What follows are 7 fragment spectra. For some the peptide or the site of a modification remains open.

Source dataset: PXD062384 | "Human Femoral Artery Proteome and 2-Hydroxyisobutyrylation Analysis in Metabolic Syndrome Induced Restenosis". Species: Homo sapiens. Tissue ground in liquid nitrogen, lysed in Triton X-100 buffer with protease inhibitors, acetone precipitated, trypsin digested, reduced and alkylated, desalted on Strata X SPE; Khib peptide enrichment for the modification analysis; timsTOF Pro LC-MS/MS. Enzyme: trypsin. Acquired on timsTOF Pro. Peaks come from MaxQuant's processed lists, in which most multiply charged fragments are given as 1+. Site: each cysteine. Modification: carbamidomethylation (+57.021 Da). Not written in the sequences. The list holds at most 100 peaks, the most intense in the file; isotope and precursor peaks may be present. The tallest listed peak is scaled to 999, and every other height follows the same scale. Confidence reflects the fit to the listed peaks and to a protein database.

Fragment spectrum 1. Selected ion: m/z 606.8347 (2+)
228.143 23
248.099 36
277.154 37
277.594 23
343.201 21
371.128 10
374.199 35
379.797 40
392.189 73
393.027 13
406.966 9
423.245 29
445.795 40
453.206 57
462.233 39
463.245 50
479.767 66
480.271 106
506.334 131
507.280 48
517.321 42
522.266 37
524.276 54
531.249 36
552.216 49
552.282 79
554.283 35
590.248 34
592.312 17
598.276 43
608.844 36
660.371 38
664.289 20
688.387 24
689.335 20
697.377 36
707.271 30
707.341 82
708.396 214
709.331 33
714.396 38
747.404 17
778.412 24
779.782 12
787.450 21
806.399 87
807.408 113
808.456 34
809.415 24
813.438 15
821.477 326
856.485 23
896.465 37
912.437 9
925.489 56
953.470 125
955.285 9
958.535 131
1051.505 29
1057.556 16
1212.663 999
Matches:
  [Delta:H(2)C(2)]-DLHLSDVFLK (80%)
Interpreted peaks:
506.334  y4
708.396  y6
821.477  y7
958.535  y8
479.767  y8^2
392.189  b3
592.312  b5
707.341  b6
806.399  b7
953.470  b8
689.335  b6-18
778.412  a7
1212.663  prec
453.206  int. HLSD

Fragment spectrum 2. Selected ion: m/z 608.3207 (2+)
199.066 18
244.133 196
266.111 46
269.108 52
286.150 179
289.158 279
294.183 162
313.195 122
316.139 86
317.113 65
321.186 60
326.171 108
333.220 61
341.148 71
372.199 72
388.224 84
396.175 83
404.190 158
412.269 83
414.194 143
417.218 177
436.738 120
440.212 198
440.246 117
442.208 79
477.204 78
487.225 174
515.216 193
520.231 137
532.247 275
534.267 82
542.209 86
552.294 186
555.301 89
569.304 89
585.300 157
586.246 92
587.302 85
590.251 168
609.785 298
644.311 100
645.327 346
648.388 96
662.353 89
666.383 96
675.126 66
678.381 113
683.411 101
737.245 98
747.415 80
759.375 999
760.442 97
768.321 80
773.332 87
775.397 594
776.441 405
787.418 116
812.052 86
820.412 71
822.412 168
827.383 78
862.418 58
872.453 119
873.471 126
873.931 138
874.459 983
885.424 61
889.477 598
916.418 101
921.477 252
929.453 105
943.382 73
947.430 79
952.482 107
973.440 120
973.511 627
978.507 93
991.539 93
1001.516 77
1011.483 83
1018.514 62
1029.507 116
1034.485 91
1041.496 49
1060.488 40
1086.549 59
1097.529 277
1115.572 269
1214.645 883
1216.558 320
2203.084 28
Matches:
  LETLNLQN[Deamidated]NR (80%)
  LETLNLQNN[Deamidated]R (15%)
Interpreted peaks (top candidate):
289.158  y2
404.190  y3
532.247  y4
645.327  y5
759.375  y6
872.453  y7
436.738  y7^2
973.511  y8
515.216  y4-17
326.171  b3-18
666.383  b6-18

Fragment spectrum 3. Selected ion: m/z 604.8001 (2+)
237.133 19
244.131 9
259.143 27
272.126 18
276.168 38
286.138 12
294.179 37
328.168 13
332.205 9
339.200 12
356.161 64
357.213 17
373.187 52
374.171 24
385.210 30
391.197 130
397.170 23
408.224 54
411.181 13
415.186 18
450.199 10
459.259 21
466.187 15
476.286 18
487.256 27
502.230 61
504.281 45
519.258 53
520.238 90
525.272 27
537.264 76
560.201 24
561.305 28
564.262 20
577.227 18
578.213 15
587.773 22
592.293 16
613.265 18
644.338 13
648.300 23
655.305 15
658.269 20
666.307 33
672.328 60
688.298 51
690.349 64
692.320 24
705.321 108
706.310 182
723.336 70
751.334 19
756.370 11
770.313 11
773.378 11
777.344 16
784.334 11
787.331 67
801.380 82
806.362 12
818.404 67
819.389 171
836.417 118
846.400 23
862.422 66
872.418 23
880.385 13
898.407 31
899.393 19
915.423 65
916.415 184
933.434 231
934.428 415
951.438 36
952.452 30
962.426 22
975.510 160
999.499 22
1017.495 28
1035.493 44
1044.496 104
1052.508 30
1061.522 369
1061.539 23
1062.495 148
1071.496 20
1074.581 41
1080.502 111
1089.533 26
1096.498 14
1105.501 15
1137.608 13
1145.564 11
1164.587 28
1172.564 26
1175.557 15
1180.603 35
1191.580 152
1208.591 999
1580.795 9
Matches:
  FKDLGE[Dehydrated]ENFK (65%)
  FKDLGEE[Dehydrated]NFK (25%)
Interpreted peaks (top candidate):
294.179  y2
408.224  y3
537.264  y4
648.300  y5
705.321  y6
818.404  y7
933.434  y8
1061.522  y9
276.168  b2
391.197  b3
504.281  b4
561.305  b5
672.328  b6
801.380  b7
915.423  b8
1062.495  b9
519.258  y4-18
520.238  y4-17
688.298  y6-17
916.415  y8-17
259.143  b2-17
373.187  b3-18
374.171  b3-17
487.256  b4-17
655.305  b6-17
898.407  b8-17
1044.496  b9-18
476.286  a4
644.338  a6
773.378  a7
1208.591  prec
286.138  int. DLG
357.213  int. KDL
397.170  int. DLGE[Dehydrated]

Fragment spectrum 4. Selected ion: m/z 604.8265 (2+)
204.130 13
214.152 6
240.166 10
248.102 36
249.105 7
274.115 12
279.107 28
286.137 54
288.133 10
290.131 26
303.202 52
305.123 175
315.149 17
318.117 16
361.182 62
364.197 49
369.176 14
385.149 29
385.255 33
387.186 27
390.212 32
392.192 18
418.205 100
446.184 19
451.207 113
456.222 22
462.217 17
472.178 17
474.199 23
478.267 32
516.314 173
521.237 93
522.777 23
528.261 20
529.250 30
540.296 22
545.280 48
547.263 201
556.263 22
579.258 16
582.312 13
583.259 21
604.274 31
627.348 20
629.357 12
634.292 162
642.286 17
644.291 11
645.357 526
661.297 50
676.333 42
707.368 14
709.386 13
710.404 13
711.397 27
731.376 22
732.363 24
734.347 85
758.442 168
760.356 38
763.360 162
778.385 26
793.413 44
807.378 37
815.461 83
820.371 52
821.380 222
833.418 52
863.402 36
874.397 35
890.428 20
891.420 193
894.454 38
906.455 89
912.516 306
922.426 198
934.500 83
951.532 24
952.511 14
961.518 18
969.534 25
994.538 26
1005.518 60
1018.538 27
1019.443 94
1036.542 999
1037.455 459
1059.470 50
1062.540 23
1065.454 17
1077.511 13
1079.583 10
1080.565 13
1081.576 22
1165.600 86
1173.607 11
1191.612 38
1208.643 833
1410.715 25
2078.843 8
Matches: unknown

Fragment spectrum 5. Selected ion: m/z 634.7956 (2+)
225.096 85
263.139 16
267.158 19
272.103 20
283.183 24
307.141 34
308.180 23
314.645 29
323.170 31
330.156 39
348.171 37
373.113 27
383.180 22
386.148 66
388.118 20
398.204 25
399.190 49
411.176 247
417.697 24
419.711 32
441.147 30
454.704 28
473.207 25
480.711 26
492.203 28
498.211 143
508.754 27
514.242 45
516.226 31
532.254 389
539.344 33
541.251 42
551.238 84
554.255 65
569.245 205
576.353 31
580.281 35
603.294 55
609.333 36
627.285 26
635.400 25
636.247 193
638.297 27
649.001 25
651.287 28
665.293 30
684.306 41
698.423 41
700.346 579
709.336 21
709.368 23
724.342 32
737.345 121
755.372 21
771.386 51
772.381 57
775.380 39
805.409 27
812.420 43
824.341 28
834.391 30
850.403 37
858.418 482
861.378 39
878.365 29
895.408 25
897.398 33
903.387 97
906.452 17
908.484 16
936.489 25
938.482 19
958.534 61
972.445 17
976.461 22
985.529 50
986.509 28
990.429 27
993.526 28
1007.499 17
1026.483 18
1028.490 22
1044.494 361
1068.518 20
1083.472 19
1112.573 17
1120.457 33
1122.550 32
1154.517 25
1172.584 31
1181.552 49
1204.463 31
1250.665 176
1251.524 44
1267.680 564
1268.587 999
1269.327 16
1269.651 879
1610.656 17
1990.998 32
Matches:
  SHWSAPAPQCK (99%)
Monoisotopic mass: 1267.5768 Da | Cleavages seen: 9 of 10 | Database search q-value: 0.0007
Interpreted peaks:
307.141  y2
532.254  y4
603.294  y5
700.346  y6
771.386  y7
858.418  y8
1044.494  y9
1181.552  y10
225.096  b2
411.176  b3
498.211  b4
569.245  b5
737.345  b7
834.391  b8
417.697  b8^2
1026.483  y9-18
514.242  y9-17^2
551.238  b5-18
473.207  b9-17^2
383.180  a3
541.251  a5
1268.587  prec
386.148  int. PQC

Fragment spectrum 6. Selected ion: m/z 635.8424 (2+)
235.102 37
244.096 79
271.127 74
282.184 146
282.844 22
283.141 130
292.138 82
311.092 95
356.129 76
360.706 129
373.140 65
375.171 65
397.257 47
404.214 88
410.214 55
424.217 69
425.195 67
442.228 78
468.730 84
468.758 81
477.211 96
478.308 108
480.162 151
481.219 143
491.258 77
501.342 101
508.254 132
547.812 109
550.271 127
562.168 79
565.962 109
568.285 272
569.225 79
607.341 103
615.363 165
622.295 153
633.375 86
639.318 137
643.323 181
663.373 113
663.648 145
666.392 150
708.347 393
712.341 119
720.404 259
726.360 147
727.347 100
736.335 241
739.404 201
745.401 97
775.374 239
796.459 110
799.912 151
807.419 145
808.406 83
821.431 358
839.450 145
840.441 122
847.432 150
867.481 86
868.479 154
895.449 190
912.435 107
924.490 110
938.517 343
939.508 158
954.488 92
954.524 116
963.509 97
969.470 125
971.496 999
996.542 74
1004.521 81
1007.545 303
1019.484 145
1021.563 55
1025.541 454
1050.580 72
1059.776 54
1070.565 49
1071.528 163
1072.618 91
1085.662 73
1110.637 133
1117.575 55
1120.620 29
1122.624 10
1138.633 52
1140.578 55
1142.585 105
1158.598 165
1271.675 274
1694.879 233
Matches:
  ISVPVHSFASLN (99%)
Monoisotopic mass: 1269.6717 Da | Cleavages seen: 9 of 11 | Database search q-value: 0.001
Interpreted peaks:
404.214  y4
775.374  y7
971.496  y9
1070.565  y10
633.375  b6
720.404  b7
360.706  b7^2
867.481  b8
938.517  b9
1025.541  b10
1138.633  b11
1140.578  y11-17
282.184  b3-18
478.308  b5-18
615.363  b6-18
1007.545  b10-18
1120.620  b11-18
1110.637  a11

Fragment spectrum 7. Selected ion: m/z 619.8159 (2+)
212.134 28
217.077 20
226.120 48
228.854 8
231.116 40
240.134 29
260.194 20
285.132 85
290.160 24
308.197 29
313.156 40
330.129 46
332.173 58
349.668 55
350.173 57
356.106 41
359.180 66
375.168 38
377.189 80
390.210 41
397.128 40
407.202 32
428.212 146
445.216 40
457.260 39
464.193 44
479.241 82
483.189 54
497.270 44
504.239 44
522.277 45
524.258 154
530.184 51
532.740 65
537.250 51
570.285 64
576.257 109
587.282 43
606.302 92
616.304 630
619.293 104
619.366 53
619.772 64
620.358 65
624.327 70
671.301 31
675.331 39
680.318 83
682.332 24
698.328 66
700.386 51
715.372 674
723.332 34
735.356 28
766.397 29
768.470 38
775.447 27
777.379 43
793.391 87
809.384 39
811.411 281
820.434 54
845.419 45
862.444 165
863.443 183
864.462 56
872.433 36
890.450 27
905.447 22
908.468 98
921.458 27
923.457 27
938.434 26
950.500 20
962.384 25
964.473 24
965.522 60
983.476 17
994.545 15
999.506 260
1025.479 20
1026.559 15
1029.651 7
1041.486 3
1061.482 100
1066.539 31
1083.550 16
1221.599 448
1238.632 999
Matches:
  [Delta:H(2)C(2)]-VNHFVPEAGSR (25%)
Interpreted peaks:
390.210  y4
616.304  y6
715.372  y7
862.444  y8
999.506  y9
240.134  b2
377.189  b3
524.258  b4
845.419  y8-17
359.180  b3-18
606.302  b5-17
1238.632  prec